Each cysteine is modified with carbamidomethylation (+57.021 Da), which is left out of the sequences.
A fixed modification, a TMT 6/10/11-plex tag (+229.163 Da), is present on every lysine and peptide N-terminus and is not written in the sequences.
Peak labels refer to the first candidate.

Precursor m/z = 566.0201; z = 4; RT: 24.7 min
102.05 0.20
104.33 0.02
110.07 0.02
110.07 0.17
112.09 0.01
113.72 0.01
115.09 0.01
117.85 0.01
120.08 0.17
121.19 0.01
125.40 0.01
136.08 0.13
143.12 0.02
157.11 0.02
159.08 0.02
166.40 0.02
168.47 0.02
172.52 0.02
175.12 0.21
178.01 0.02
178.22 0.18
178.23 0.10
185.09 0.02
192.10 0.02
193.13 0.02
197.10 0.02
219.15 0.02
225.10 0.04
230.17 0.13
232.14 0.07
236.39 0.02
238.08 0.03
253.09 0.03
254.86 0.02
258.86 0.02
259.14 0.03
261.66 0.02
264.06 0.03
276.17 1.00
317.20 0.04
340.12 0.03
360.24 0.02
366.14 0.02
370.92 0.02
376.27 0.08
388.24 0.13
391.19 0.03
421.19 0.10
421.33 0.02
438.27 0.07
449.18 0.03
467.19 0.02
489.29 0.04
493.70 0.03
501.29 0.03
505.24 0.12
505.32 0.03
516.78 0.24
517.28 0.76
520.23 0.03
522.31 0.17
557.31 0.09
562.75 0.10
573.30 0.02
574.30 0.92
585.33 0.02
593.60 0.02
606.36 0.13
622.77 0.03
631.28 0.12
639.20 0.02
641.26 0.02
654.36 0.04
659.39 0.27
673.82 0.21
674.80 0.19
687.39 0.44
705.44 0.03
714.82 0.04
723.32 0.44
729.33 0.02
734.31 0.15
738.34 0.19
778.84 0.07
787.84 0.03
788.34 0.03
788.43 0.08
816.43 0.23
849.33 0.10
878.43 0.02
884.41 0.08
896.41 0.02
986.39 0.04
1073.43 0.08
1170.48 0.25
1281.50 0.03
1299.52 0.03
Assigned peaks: 175.12: y1 +R, 276.17: y2 +T, 391.19: y3 +D, 520.23: y4 +E, 505.24: y8^2, 562.75: y9^2 +D, 631.28: y10^2 +H, 421.19: y10^3, 674.80: y11^2 +S, 723.32: y12^2 +P, 787.84: y13^2 +E, 317.20: b1 +S, 388.24: b2 +A, 517.28: b3 +E, 574.30: b4 +G, 687.39: b5 +L, 816.43: b6 +E, 157.11: y1-H2O, 259.14: y2-NH3, 788.34: y6-NH3, 622.77: y10-NH3^2, 714.82: y12-NH3^2, 778.84: y13-H2O^2, 360.24: a2, 489.29: a3, 659.39: a5, 788.43: a6, 185.09: PS internal, 197.10: SH-CO internal, 225.10: SH internal, 253.09: HD internal, 340.12: SHD internal, 102.05: immonium E, 110.07: immonium H, 112.09: immonium R-NH3, 120.08: immonium F, 230.17: whole tag
Call: SAEGLEPSHDFGREEDTR
Reliability: confident, 99%
Calculated monoisotopic mass: 2260.0559 Da | Backbone bonds with an ion: 14 of 17 | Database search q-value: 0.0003 | Observed mass: 2260.051 Da | Order not fixed by the main ion series: F11-E14

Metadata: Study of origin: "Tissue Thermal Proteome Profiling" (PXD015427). Source organism: Rattus norvegicus. Proteolysis was carried out with trypsin. Which instrument and fragmentation? Q Exactive and HCD.